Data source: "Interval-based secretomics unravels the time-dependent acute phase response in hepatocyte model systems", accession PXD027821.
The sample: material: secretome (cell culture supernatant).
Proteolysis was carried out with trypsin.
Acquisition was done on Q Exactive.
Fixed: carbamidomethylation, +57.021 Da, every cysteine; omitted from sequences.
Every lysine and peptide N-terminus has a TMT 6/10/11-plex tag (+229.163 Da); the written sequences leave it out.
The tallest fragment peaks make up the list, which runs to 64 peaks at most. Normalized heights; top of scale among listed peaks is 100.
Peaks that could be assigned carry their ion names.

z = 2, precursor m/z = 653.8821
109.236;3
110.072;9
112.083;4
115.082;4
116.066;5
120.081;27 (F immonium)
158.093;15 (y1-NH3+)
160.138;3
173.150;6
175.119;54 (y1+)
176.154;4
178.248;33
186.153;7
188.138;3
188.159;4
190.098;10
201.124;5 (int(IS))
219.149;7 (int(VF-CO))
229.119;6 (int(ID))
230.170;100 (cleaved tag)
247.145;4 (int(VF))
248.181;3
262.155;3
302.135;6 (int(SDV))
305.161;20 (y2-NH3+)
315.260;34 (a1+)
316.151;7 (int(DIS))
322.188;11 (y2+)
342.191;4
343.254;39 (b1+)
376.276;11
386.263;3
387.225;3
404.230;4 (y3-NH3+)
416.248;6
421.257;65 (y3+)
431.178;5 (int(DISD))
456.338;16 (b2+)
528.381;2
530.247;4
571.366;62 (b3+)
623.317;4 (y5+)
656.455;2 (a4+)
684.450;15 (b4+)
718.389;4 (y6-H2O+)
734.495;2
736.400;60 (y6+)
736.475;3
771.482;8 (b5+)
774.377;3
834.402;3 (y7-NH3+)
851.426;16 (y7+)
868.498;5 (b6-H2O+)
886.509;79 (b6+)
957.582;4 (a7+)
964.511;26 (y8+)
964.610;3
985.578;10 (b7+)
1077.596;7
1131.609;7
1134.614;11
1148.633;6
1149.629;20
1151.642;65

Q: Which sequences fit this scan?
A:
- IIDISDVFR: 99%

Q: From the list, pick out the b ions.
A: b1, b2, b3, b4, b5, b6 and b7.

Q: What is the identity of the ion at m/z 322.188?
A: At m/z 322.188 the ion is y2+, which denotes the last 2 residues (FR), charge 1+.

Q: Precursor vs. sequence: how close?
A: The theoretical value, m/z 653.8820, yields a relative error of +0.1 ppm.

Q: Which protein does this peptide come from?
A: Aspartate--tRNA ligase, mitochondrial (DARS2, Q6PI48), residues 341 to 349.